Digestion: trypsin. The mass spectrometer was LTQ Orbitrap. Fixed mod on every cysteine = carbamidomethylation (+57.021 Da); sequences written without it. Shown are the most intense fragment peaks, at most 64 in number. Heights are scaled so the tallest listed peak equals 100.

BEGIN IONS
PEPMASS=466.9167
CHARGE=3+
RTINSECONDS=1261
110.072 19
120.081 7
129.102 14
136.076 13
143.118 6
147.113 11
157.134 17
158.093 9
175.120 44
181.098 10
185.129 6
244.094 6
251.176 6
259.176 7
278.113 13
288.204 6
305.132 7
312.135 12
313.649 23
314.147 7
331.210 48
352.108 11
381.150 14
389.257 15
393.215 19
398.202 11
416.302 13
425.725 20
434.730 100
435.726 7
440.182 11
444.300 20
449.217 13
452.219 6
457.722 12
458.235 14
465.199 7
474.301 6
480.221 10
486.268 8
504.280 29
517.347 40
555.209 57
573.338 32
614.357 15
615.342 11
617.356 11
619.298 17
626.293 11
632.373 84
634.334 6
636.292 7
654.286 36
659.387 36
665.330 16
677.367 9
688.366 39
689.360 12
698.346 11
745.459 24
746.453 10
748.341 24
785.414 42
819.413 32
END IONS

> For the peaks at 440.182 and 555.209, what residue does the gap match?
That is a gap of 115.027, so it matches aspartate (D) (residue mass 115.027).

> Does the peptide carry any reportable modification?
Negative.

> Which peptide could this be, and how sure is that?
SSHQDVLDTIRK
Estimated confidence: confident, 99%

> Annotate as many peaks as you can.
* 632.37 = y5
* 555.21 = b5
* 517.35 = y4
* 654.29 = b6
* 745.46 = y6
* 110.07 = immonium H
* 614.36 = y5-H2O
* 381.15 = internal HQD
* 129.10 = y1-H2O
* 416.30 = y3
* 278.11 = b5²⁺
* 312.14 = b3
* 626.29 = a6
* 615.34 = y5-NH3
* 147.11 = y1
* 440.18 = b4
* 480.22 = internal HQDV
* 486.27 = internal DTIR
* 259.18 = y4²⁺

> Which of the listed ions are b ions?
b3, b4, b5 and b6.

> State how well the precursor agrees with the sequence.
The calculated value is m/z 466.9160, and the resulting error is +1.4 ppm.

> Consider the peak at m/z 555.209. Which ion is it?
m/z 555.209: b5, the first 5 residues (SSHQD), charge 1+.

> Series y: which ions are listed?
y1, y3, y4, y5 and y6.